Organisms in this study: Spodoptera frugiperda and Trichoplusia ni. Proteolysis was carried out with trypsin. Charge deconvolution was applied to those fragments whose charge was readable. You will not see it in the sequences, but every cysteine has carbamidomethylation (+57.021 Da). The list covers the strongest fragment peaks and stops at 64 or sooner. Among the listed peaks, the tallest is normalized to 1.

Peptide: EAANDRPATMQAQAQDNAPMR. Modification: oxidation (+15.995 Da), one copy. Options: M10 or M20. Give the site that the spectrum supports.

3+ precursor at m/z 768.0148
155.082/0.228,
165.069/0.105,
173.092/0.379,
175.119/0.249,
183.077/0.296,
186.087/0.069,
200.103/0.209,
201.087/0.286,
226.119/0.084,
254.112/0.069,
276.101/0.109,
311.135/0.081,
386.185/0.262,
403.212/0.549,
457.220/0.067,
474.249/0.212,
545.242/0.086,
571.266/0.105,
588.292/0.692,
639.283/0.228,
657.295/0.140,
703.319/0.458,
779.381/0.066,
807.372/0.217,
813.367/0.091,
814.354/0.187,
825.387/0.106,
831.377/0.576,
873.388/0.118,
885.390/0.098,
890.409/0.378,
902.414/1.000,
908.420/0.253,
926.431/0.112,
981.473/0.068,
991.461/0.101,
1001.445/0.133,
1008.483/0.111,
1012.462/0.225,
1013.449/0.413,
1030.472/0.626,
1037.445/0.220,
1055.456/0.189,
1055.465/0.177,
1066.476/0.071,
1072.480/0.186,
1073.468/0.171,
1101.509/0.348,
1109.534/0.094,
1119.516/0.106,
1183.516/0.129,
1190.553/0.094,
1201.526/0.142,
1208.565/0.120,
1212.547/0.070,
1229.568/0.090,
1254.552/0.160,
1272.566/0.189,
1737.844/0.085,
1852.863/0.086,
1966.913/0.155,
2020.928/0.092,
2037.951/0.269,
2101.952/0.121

Ion(s) y5 at 588.292, y8 at 902.414 and y9 at 1030.472: match for M10, no match for M20. The modification is placed on M10, which gives EAANDRPATM[+15.9949]QAQAQDNAPMR.

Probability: 99%
Annotation: 173.092 a2, 175.119 y1, 183.077 b2-18, 186.087 AN internal, 200.103 QA internal, 201.087 b2, 254.112 b3-18, 276.101 M[+15.9949]Q internal, 386.185 y3-17, 403.212 y3, 457.220 y4-17, 474.249 y4, 545.242 PATM[+15.9949]Q internal, 571.266 y5-17, 588.292 y5, 639.283 b6-18, 657.295 b6, 703.319 y6, 807.372 b8-18, 813.367 y7-18, 814.354 y7-17, 825.387 b8, 831.377 y7, 885.390 y8-17, 902.414 y8, 908.420 b9-18, 926.431 b9, 1012.462 y9-18, 1013.449 y9-17, 1030.472 y9, 1055.456 b10-18, 1073.468 b10, 1101.509 y10, 1183.516 b11-18, 1201.526 b11, 1208.565 b12-64, 1212.547 y11-17, 1229.568 y11, 1254.552 b12-18, 1272.566 b12, 1737.844 y16-64, 1852.863 y17-64, 1966.913 y18-64, 2037.951 y19-64, 2101.952 y19